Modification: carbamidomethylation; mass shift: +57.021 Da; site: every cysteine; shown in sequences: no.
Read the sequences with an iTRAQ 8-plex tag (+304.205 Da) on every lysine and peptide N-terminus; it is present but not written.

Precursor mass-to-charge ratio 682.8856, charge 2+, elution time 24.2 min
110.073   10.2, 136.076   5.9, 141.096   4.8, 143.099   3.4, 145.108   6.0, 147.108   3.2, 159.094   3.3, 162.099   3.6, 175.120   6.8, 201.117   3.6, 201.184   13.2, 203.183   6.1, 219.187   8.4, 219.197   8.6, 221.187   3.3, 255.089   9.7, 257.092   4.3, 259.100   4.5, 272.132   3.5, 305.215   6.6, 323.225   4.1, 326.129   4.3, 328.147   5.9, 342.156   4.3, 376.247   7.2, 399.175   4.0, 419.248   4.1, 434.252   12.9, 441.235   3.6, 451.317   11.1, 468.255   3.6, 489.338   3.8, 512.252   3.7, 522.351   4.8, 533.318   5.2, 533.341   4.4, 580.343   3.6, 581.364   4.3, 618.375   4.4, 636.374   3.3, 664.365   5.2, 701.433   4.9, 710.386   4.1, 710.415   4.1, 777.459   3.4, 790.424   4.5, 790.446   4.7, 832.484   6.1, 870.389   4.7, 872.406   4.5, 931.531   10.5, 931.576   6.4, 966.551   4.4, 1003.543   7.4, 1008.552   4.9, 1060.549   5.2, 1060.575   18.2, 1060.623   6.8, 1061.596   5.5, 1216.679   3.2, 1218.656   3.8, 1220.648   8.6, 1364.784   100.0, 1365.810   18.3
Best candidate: EVMLLSVNR 0.90
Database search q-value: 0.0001
Protein: SUI1 domain-containing protein (Ahy_A08g040719, A0A445C052)
Position in protein: 366-374
Fragment annotation: 175.12 (y1), 701.43 (y6), 832.48 (y7), 931.53 (y8), 434.25 (b1), 533.32 (b2), 664.37 (b3), 777.46 (b4), 272.13 (y2-NH3), 636.37 (a3), 1364.78 (p), 305.22 (cleaved tag)

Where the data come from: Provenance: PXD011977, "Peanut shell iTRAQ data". The sample comes from Arachis hypogaea. Sample conditions: run type: fraction series; material: shell; extract: high-pH reversed-phase peptide fraction; itraq channels: mixed treatment conditions. Protease for the digest: trypsin. The data come from TripleTOF 5600.